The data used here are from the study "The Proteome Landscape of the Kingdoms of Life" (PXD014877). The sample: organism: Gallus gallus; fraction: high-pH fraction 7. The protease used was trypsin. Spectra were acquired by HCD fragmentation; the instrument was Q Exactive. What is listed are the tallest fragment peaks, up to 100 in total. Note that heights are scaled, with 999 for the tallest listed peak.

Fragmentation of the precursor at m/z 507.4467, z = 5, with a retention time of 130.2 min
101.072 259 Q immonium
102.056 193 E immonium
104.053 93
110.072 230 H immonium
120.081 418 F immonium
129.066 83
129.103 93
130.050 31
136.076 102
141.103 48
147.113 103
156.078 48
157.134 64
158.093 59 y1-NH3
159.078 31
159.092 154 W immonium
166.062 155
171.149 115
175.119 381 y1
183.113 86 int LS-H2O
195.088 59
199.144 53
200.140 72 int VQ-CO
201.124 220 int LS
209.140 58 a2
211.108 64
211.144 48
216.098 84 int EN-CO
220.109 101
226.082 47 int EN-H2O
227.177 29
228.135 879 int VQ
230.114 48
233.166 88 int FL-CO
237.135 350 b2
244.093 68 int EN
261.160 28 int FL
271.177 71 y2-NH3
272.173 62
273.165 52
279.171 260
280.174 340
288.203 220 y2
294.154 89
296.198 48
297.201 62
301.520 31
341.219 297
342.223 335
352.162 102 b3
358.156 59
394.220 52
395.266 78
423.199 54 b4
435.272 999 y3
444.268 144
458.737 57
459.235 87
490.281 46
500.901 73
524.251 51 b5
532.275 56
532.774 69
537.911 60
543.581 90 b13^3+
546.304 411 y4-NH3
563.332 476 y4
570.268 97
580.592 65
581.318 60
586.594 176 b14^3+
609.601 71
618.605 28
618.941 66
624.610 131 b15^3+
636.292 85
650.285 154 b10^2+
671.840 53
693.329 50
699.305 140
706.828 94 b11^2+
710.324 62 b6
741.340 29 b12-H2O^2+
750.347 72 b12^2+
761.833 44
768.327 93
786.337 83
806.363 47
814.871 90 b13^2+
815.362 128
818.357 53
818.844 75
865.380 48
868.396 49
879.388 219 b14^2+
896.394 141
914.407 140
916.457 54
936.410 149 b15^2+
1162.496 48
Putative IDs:
  VHDATWWHEHLSEENVQFLR | 0.99
Chemical formula: C115H161N33O33
Cleavages seen: 15 of 19
Order not fixed by the main ion series: V1-H2, W7-H10